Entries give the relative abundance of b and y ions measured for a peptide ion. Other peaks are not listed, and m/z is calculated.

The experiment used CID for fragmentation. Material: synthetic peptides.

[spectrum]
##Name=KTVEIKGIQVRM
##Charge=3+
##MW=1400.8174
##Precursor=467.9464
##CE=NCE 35
     mass    I(rel) Annotation
=============================
  306.159        10        y2
  405.228        40        y3
  416.247        50      y7++
  435.276        10      b8++
  458.261        30        b4
  472.789        60      y8++
  533.286        90        y4
  537.310        50      y9++
  571.345        40        b5
  586.845       200     y10++
  626.890        30     b11++
  637.368      1000     y11++
  646.370        20        y5
  699.440        20        b6
  703.392       170        y6
  831.487        20        y7

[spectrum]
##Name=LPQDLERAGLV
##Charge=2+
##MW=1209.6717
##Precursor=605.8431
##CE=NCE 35
     mass    I(rel) Annotation
=============================
  211.144        20        b2
  231.170        20        y2
  339.203        10        b3
  359.229        10        y4
  426.732        10      b7++
  454.230        50        b4
  462.251        10      b8++
  490.762       150      b9++
  500.775        50      y9++
  515.330        80        y5
  547.304       210     b10++
  549.301      1000     y10++
  567.314        30        b5
  644.373        90        y6
  696.356        30        b6
  757.457        90        y7
  852.457        40        b7
  872.484       120        y8
  923.495        20        b8
  980.516        60        b9
 1000.542       100        y9
 1093.600        20       b10
 1097.595        10       y10

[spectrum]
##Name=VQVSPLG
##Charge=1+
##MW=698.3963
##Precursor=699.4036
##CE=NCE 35
     mass    I(rel) Annotation
=============================
  228.134       200        b2
  286.176      1000        y3
  327.203       110        b3
  373.208       640        y4
  414.235       890        b4
  472.277       460        y5
  511.287        90        b5
  600.335        50        y6
  624.372       970        b6

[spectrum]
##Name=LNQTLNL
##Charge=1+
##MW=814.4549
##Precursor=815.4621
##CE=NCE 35
     mass    I(rel) Annotation
=============================
  356.193       100        b3
  359.229        10        y3
  457.241       210        b4
  460.277        60        y4
  570.325      1000        b5
  588.335       130        y5
  684.367       630        b6
  702.378        50        y6

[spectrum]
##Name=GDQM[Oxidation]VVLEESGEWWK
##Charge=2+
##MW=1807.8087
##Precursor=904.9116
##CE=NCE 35
     mass    I(rel) Annotation
=============================
  301.114        10        b3
  333.192       120        y2
  448.150        80        b4
  519.271       300        y3
  547.218       230        b5
  582.272       140      y9++
  631.806        40     y10++
  646.286       390        b6
  648.314       170        y4
  705.336       420        y5
  754.858        30     y12++
  759.371       410        b7
  792.367       450        y6
  818.887       150     y13++
  876.401       130     y14++
  888.413       370        b8
  921.410       490        y7
 1017.456       210        b9
 1050.453       710        y8
 1104.488       210       b10
 1161.509        70       b11
 1163.537      1000        y9
 1262.605       660       y10
 1290.552       270       b12
 1361.674       130       y11
 1476.631       130       b13
 1508.709        60       y12
 1662.710       140       b14

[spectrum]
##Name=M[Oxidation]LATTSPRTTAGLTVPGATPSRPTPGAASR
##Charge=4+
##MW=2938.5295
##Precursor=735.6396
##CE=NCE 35
     mass    I(rel) Annotation
=============================
  261.127        20        b2
  332.164        20        b3
  474.920       100    y15+++
  507.943        10    y16+++
  548.797        20     y11++
  599.320        20     y12++
  602.803        20     b12++
  621.291        10        b6
  622.006        10    y20+++
  634.839        20     y13++
  655.689        10    y21+++
  659.347        40        y7
  663.350        50     y14++
  689.371        10    y22+++
  709.869        70     b14++
  711.876      1000     y15++
  718.344        60        b7
  741.405        40    y23+++
  759.403        40     b15++
  761.070        20    b23+++
  761.410        60     y16++
  773.756        30    y24+++
  802.766        70    y25+++
  811.934       100     y17++
  836.440        80     b17++
  868.476        20     y18++
  869.790        10    b27+++
  870.132       350    y27+++
  893.811       340    y28+++
  896.987        30     y19++
  931.505        30    y29+++
  932.505        30     y20++
 1517.799        10       b15

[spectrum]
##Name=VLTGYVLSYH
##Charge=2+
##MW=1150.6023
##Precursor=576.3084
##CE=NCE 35
     mass    I(rel) Annotation
=============================
  213.160       150        b2
  314.207        80        b3
  319.140        50        y2
  371.229        30        b4
  391.198        20      y6++
  406.172       320        y3
  470.232       210      y8++
  519.256       260        y4
  526.774       100      y9++
  534.292       130        b5
  618.325       240        y5
  633.361       150        b6
  746.445       210        b7
  781.388       150        y6
  833.477        50        b8
  838.409       220        y7
  939.457      1000        y8
 1052.541        20        y9